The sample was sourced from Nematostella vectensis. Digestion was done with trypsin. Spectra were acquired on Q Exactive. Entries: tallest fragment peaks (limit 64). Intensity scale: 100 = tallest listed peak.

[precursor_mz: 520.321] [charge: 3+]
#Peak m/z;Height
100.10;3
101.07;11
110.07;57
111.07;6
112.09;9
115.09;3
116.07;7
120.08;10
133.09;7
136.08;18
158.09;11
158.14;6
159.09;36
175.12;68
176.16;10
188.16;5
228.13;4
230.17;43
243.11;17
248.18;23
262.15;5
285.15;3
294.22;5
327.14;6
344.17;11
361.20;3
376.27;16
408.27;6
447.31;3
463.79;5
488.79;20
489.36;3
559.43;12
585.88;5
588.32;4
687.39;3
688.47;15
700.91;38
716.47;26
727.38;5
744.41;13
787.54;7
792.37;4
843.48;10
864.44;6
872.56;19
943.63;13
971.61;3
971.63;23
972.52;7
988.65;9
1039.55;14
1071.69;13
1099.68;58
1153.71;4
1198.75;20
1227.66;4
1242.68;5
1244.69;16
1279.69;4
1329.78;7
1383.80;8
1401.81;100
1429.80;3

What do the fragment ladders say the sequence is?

Neutral mass 1557.941 Da (precursor m/z 520.321, 3+).

Here is the y series, read from the C-terminus and starting from water plus a proton (19.018):
y1 175.12: +156.10 = R
y2 361.20: +186.08 = W
y4 588.32: +227.12 = a mass that would fit A + R, or L/I + N, or Q + V
y5 687.39: +99.07 = V
y6 744.41: +57.02 = G
y7 843.48: +99.07 = V
y8 972.52: +129.04 = E
The last y ion falls 586.43 short of MH+, which corresponds to K(+229.16) with the terminal +229.16

b series, read from the N-terminus, starting from a proton (1.007):
b2 716.47: +715.46 = a mass that would fit E + K(+229.16), after taking off the terminal +229.16
b ion 872.56: +156.09 = a mass that would fit R, or G + V
b ion 971.63: +99.07 = V
b ion 1099.68: +128.05 = Q
b ion 1198.75: +99.07 = V
What remains between the final b ion and the whole peptide (MH+, less water)? 342.19 = a mass that would fit R + W

The peptide assignment is [+229.1629]-K[+229.1629]EVGVQVWR, for which the calculated mass is 1557.940 Da.

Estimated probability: 99%
Fragment matches: 175.12 -> y(1) | 1099.68 -> b(6) | 230.17 -> intact tag | 159.09 -> immonium W | 716.47 -> b(2) | 971.63 -> b(5) | 1198.75 -> b(7) | 872.56 -> b(4) | 688.47 -> a(2) | 744.41 -> y(6) | 943.63 -> a(5) | 1071.69 -> a(6) | 559.43 -> a(1) | 158.09 -> y(1)-NH3 | 344.17 -> y(2)-NH3 | 101.07 -> immonium Q | 843.48 -> y(7) | 112.09 -> immonium R-NH3 | 972.52 -> y(8) | 787.54 -> a(3) | 408.27 -> b(3) 2+ | 727.38 -> y(6)-NH3 | 294.22 -> b(1) 2+ | 588.32 -> y(4) | 285.15 -> GVQ internal | 361.20 -> y(2) | 687.39 -> y(5)